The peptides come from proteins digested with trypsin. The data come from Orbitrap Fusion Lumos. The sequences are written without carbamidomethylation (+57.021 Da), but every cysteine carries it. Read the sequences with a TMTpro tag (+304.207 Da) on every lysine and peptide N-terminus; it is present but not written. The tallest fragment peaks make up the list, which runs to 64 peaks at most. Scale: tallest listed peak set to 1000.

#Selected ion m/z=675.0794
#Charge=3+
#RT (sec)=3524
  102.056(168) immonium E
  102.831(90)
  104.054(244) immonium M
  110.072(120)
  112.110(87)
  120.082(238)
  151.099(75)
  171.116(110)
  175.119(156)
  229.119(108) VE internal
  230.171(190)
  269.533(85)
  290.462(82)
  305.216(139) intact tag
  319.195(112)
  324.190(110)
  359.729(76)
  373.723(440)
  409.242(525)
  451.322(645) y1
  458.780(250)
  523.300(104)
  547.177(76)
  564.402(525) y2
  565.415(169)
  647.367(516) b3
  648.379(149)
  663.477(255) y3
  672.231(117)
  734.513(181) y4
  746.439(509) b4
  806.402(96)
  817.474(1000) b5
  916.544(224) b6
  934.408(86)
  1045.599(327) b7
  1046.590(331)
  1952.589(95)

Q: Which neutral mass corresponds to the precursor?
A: Applying (m/z − 1.00728) × 3 yields 2022.216 Da.

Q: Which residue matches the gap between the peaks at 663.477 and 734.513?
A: Gap: 71.036 | Match: alanine (A) | Residue mass: 71.037

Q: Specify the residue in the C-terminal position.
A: Lysine, i.e. K.

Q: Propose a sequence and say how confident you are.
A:
  QVDVAVEMIAVLK (prob. 0.99)

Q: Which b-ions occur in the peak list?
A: b3, b4, b5, b6 and b7.

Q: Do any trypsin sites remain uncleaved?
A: No missed cleavages.